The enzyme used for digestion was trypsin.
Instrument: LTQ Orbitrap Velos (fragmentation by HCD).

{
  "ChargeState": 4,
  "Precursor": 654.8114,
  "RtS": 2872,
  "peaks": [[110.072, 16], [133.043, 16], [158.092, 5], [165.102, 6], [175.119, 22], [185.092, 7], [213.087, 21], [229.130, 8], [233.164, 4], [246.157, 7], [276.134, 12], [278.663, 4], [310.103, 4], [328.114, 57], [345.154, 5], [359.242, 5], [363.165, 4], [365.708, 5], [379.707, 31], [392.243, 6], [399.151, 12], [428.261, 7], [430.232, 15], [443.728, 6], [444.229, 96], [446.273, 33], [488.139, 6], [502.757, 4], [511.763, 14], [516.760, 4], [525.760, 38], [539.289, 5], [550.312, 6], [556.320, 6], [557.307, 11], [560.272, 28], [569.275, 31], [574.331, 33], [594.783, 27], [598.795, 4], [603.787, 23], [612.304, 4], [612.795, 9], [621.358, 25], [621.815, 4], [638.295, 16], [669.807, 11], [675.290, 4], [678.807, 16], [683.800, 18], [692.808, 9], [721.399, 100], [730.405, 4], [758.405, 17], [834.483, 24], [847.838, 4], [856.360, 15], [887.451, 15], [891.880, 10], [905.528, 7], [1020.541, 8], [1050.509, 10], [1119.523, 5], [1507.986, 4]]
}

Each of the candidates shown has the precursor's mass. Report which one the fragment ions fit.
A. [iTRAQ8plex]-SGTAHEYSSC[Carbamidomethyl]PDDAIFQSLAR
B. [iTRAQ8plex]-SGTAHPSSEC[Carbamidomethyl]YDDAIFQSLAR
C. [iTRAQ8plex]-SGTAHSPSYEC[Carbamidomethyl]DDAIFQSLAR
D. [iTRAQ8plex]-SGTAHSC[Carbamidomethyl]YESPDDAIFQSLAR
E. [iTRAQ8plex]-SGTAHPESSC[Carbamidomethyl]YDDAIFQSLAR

Pick A, [iTRAQ8plex]-SGTAHEYSSC[Carbamidomethyl]PDDAIFQSLAR.

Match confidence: confident, 99%
What each peak is: 721.399 (y6); 444.229 (b6++); 328.114 (int PDD); 525.760 (b7++); 446.273 (y4); 574.331 (y5); 379.707 (b5++); 569.275 (b8++); 560.272 (b8-H2O++); 621.358 (b4); 834.483 (y7); 603.787 (b9-H2O++); 175.119 (y1); 213.087 (int PD); 683.800 (b10-H2O++); 758.405 (b5); 133.043 (immonium C(cam)); 110.072 (immonium H); 887.451 (b6); 856.360 (b13++); 276.134 (int FQ); 399.151 (int PDDA); 557.307 (y5-NH3); 1050.509 (b7); 891.880 (b14++); 692.808 (b10++); 612.795 (b9++); 229.130 (y2-NH3); 1020.541 (y9); 246.157 (y2); 185.092 (int PD-CO); 905.528 (y8); 428.261 (y4-H2O); 550.312 (b3); 556.320 (y5-H2O); 488.139 (int C[Carbamidomethyl]PDD); 392.243 (b1); 345.154 (int FQS-H2O); 158.092 (y1-NH3); 1119.523 (b8-H2O); 359.242 (y3); 363.165 (int FQS); 730.405 (a5); 516.760 (b7-H2O++); 278.663 (y5-H2O++)